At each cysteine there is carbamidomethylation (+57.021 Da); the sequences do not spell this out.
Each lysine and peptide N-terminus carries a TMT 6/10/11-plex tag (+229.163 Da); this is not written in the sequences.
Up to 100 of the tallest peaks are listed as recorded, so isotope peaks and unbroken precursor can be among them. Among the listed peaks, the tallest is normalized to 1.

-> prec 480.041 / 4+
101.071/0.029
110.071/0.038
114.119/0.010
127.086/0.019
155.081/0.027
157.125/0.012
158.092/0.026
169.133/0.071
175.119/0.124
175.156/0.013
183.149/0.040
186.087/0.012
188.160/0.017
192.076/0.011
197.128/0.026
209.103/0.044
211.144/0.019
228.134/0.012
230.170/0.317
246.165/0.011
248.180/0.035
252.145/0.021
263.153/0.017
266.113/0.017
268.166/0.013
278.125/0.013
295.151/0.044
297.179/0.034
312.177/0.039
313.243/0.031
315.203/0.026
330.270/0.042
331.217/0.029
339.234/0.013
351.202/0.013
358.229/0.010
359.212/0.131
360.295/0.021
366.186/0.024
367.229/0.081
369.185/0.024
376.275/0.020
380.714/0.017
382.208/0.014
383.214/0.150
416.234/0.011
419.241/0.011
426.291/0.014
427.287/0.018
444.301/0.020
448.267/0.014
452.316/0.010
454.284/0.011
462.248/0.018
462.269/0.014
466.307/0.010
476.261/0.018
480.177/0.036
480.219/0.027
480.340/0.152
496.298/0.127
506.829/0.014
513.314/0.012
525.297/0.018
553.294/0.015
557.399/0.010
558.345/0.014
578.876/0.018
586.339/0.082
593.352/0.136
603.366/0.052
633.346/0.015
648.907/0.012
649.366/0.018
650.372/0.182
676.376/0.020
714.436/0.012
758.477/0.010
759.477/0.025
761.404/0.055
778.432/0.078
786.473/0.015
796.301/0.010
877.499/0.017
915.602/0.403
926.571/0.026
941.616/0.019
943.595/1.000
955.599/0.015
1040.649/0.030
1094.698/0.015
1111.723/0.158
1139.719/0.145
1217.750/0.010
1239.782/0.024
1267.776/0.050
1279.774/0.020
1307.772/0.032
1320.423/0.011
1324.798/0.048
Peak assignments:
- y1 +R, 175.119
- y2 +H, 312.177
- y3 +A, 383.214
- y4 +L, 496.298
- y5 +P, 593.352
- y5²⁺, 297.179
- y6 +G, 650.372
- y7 +Q, 778.432
- y8 +V, 877.499
- b1 +E, 359.212
- b3 +LN, 586.339
- b4 +K, 943.595
- b5 +P, 1040.649
- b6 +V, 1139.719
- b7 +Q, 1267.776
- b8 +G, 1324.798
- y1-NH3, 158.092
- y2-NH3, 295.151
- y3-NH3, 366.186
- y6-NH3, 633.346
- y7-NH3, 761.404
- b2-H2O, 454.284
- b4-NH3, 926.571
- b8-NH3, 1307.772
- a1, 331.217
- a2, 444.301
- a3, 558.345
- a4, 915.602
- a6, 1111.723
- a7, 1239.782
- internal-GP-CO, 127.086
- internal-GP, 155.081
- internal-PV-CO, 169.133
- internal-PL-CO, 183.149
- internal-QG, 186.087
- internal-PV, 197.128
- internal-AH, 209.103
- internal-PL, 211.144
- internal-LN, 228.134
- internal-GPL, 268.166
- internal-PVQG, 382.208
- internal-PLAH, 419.241
- Imm-Q, 101.071
- Imm-H, 110.071
- intact tag, 230.170
Match: ELNKPVQGPLAHR
Estimated probability: 99%
From protein: von Willebrand factor A domain-containing protein 5A (Vwa5a, Q99KC8); Position in protein: 594-606; Organism: Mus musculus; Observed mass: 1916.135 Da; Order not shown by the fragments: L2-N3

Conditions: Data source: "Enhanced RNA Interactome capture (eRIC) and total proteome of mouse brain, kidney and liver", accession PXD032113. Sample organism: Mus musculus. Experimental condition: strain: C57BL/6J; genotype: wild type. The peptides come from proteins digested with trypsin. The measurements were made on Orbitrap Fusion Lumos.